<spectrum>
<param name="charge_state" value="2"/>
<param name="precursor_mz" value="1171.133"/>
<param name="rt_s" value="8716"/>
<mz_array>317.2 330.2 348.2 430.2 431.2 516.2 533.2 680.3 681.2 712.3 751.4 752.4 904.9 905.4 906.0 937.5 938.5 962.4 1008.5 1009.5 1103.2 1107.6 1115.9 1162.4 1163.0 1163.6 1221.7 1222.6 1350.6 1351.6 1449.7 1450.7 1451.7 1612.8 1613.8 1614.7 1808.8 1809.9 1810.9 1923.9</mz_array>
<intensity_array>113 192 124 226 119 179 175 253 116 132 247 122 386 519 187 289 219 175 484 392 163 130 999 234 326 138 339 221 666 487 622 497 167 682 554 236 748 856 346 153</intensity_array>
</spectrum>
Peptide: FSIANPVYVENVAWAHILAAR (confidence 90%)
Modifications: none; Formula: C110H165N29O28; Monoisotopic mass: 2340.2379 Da; Matched intensity: 78%; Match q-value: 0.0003; From protein: 3 beta-hydroxysteroid dehydrogenase/Delta 5-->4-isomerase type 1 (Hsd3b1, P24815); Protein positions: 218-238
Fragment annotation: {"317.2": "y3", "430.2": "y4", "680.3": "y6", "751.4": "y7", "937.5": "y8", "1008.5": "y9", "1107.6": "y10", "1221.7": "y11", "1350.6": "y12", "1449.7": "y13", "1612.8": "y14", "1808.8": "y16", "905.4": "y16^2", "962.4": "y17^2", "348.2": "b3", "533.2": "b5", "330.2": "b3-H2O", "516.2": "b5-NH3", "712.3": "b7-NH3", "1162.4": "precursor-H2O^2", "1163.0": "precursor-NH3^2", "681.2": "y6 isotope", "752.4": "y7 isotope", "938.5": "y8 isotope", "1009.5": "y9 isotope", "1222.6": "y11 isotope", "1351.6": "y12 isotope", "1450.7": "y13 isotope", "1613.8": "y14 isotope", "1809.9": "y16 isotope"}

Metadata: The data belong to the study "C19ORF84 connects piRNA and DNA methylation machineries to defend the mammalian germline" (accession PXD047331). The sample was prepared from Mus musculus. Protein cleavage by trypsin. Peptides were fragmented with HCD and the spectra were recorded on Orbitrap Fusion Lumos. MS2 resolution: low (0.5 m/z tolerance).